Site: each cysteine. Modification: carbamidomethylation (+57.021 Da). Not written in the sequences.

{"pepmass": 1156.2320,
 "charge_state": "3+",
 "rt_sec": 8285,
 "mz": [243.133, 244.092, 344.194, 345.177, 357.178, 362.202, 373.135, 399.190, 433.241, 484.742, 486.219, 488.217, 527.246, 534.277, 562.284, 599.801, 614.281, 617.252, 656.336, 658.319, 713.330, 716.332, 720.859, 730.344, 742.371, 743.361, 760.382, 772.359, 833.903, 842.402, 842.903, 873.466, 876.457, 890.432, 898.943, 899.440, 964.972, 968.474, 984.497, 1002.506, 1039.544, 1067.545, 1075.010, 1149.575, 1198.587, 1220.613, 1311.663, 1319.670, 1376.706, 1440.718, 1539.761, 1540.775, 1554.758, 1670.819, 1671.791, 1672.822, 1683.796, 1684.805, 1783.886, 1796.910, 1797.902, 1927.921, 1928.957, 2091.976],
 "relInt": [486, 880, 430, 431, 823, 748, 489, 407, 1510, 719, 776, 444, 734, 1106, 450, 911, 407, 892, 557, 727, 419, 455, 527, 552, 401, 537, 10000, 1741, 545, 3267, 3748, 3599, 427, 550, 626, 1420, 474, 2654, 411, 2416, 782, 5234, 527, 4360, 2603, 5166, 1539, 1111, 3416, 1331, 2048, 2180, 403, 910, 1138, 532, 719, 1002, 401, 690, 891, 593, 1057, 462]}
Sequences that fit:
  SAIRDDNPVVMLENELMYGVAFELPTEAQSK: confident
Mods: none
Chemical formula: C151H240N38O51S2
Theoretical neutral mass: 3465.6796 Da
Precursor mass error: -1.6 ppm
Matched intensity: 87%
Cleavages seen: 21 of 30
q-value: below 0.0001
Interpreted peaks: int LE 243.133, int EN 244.092, y3-H2O 344.194, y3-NH3 345.177, int LEN 357.178, y3 362.202, int ENE 373.135, y4 433.241, b9^2+ 484.742, int LENE 486.219, int MLEN 488.217, int PTEAQ 527.246, b10^2+ 534.277, y5 562.284, b11^2+ 599.801, b12^2+ 656.336, b6 658.319, b13^2+ 720.859, y7-H2O 742.371, y7-NH3 743.361, y7 760.382, b7 772.359, b15^2+ 842.402, b15^2+ 13C 842.903, y8 873.466, b16-NH3^2+ 890.432, b16^2+ 898.943, b9 968.474, y9-H2O 984.497, y9 1002.506, a10 1039.544, b10 1067.545, y10 1149.575, b11 1198.587, y11 1220.613, b12 1311.663, y12 1319.670, y13 1376.706, b13 1440.718, y14 1539.761, y14 13C 1540.775, b14 1554.758, y15 1670.819, b15 1683.796, b15 13C 1684.805, y16 1783.886, b17 1927.921

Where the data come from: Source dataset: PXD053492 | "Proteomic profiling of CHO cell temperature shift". The specimen is from Cricetulus griseus. Cleavage enzyme: trypsin. The measurements used Orbitrap Eclipse as the mass spectrometer and HCD for fragmentation.